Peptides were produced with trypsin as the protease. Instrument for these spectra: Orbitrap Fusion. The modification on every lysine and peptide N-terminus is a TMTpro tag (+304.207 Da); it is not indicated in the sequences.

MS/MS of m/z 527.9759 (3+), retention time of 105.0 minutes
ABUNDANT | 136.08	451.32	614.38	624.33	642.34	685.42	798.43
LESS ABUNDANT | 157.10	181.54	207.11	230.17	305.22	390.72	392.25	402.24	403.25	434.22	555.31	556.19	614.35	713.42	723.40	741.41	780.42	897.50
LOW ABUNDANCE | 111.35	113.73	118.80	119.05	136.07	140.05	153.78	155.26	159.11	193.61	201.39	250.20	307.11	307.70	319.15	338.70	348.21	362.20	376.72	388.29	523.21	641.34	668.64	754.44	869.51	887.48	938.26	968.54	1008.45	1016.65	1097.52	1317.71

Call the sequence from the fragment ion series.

Since the precursor at m/z 527.9759 has charge 3+, its neutral mass is 1580.906 Da.

The y series goes from the C-terminus, and its starting value is water plus a proton (19.018):
y1 451.32: +432.30 = K(+304.21)
y2 614.38: +163.06 = Y
y3 685.42: +71.04 = A
Gap between the last y ion and the whole peptide (MH+): 896.49 = a gap that this step does not resolve

In the b series, reading runs from the N-terminus and begins at a proton (1.007):
b1 392.25: +391.24 = S with the terminal +304.21
b2 555.31: +163.06 = Y
b3 642.34: +87.03 = S
b4 741.41: +99.07 = V
b5 798.43: +57.02 = G
b6 897.50: +99.07 = V
b7 968.54: +71.04 = A
How far from the last b ion to MH+ minus water? 595.36 = possibly K(+304.21) + Y (order not shown)

The peptide that matches is SYSVGVAYK, with a calculated mass of 1580.906 Da.

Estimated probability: 0.99
Annotated peaks:
| m/z | ion |
|---|---|
| 451.32 | y1 |
| 614.38 | y2 |
| 307.70 | y2(2+) |
| 685.42 | y3 |
| 392.25 | b1 |
| 555.31 | b2 |
| 642.34 | b3 |
| 741.41 | b4 |
| 798.43 | b5 |
| 897.50 | b6 |
| 968.54 | b7 |
| 624.33 | b3-H2O |
| 723.40 | b4-H2O |
| 780.42 | b5-H2O |
| 614.35 | a3 |
| 713.42 | a4 |
| 869.51 | a6 |
| 157.10 | internal VG |
| 136.08 | Imm-Y |
| 305.22 | whole tag |